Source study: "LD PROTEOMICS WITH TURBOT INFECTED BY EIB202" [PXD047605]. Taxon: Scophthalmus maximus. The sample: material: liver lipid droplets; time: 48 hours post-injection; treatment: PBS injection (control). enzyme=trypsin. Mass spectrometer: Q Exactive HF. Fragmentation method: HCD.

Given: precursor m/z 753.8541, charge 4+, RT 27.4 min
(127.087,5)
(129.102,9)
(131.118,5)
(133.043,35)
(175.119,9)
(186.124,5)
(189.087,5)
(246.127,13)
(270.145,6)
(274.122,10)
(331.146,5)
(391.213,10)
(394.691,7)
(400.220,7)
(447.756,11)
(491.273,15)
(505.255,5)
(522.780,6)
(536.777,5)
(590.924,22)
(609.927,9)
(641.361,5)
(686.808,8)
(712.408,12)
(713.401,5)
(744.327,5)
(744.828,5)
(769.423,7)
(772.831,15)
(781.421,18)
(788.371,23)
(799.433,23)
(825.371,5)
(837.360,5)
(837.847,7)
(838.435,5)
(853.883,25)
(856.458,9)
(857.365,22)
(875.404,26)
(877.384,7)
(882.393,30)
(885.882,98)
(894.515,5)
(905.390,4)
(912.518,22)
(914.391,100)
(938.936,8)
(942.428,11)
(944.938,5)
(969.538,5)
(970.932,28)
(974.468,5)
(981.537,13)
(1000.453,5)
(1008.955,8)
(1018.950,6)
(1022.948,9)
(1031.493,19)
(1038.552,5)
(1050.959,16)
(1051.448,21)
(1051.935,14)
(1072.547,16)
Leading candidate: TSGKPVAASLC(cam)IGPEGDM(ox)H(cam)GVSPGEC(cam)AVR
Confidence: fairly high, 85%
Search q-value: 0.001
Order not shown by the fragments: T1-S2, G3-A7, M18-H19, P23-E25, C26-V28
Annotation: 133.043 immonium C(cam), 175.119 y1, 186.124 internal-GK, 189.087 b2, 246.127 internal-LC(cam)-CO, 274.122 internal-LC(cam), 331.146 internal-C(cam)IG, 391.213 b9-H2O 2+, 394.691 y7 2+, 400.220 b9 2+, 447.756 b10-H2O 2+, 505.255 y4, 536.777 b11 2+, 590.924 y16 3+, 609.927 y17 3+, 641.361 b7, 686.808 y12 2+, 712.408 b8, 744.327 y13 2+, 744.828 y13 2+ M+1, 772.831 y14 2+, 781.421 b9-H2O, 788.371 y7, 799.433 b9, 837.360 y15 2+, 853.883 y16-CH4SO 2+, 875.404 y8, 882.393 y17-CH4SO 2+, 885.882 y16 2+, 894.515 b10-H2O, 905.390 y17-H2O 2+, 912.518 b10, 914.391 y17 2+, 938.936 y18-CH4SO 2+, 970.932 y18 2+, 974.468 y9, 1018.950 y19-CH4SO 2+, 1031.493 y10, 1050.959 y19 2+, 1072.547 b11